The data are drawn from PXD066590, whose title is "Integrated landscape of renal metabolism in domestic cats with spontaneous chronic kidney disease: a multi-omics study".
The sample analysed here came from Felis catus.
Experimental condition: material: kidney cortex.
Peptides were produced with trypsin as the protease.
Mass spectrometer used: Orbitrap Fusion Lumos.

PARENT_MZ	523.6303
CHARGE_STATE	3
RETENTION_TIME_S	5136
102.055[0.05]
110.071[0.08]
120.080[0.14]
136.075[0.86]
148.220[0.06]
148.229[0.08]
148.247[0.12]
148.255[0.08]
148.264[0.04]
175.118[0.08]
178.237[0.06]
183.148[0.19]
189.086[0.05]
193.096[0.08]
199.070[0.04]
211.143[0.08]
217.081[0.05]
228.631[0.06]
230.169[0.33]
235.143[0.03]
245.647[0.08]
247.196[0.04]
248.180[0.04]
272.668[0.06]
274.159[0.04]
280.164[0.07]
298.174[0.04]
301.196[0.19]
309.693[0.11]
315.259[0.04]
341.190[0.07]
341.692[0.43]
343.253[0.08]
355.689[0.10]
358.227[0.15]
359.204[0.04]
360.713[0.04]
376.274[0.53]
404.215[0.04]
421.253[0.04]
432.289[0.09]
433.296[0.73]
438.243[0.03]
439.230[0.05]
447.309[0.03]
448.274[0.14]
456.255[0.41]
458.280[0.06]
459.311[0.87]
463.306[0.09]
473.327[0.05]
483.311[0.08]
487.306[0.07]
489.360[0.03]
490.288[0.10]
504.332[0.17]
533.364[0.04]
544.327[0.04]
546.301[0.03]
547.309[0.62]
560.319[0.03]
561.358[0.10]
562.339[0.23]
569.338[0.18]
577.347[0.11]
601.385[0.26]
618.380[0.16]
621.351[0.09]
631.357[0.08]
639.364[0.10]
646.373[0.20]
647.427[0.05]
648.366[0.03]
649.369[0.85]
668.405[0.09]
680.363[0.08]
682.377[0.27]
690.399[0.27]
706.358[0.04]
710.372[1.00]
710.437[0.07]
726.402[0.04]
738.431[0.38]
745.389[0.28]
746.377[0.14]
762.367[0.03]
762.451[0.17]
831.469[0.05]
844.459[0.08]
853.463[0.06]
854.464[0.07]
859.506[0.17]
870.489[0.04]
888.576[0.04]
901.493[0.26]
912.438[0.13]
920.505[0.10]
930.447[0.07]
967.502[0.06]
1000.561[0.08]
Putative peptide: [+229.1629]-LM[+15.9949]GYPLSEGK[+229.1629]
Posterior probability: 99%
Mods: a TMT 6/10/11-plex tag on the N-terminus, oxidation on M2 and a TMT 6/10/11-plex tag on K10
Formula: C65[13C]8H119N13[15N]2O20S
Explained intensity: 45%
Backbone bonds with an ion: 9 of 9
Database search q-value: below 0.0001
Precursor neutral mass: 1567.869 Da
Residues the ladder does not order: none
Annotation:
b4+	710.372
Y immonium	136.075
y4+	649.369
y2+	433.296
b3+	547.309
y1+	376.274
intact tag	230.169
a4+	682.377
y3+	562.339
b4-CH4SO+	646.373
y5+	762.451
y6+	859.506
b2+	490.288
b6+	920.505
b3-CH4SO+	483.311
b1+	343.253
y4-H2O+	631.357
internal-PLS-H2O	280.164
y3-H2O++	272.668
E immonium	102.055
y6-H2O++	421.253
internal-PLS	298.174
a1+	315.259
y3-H2O+	544.327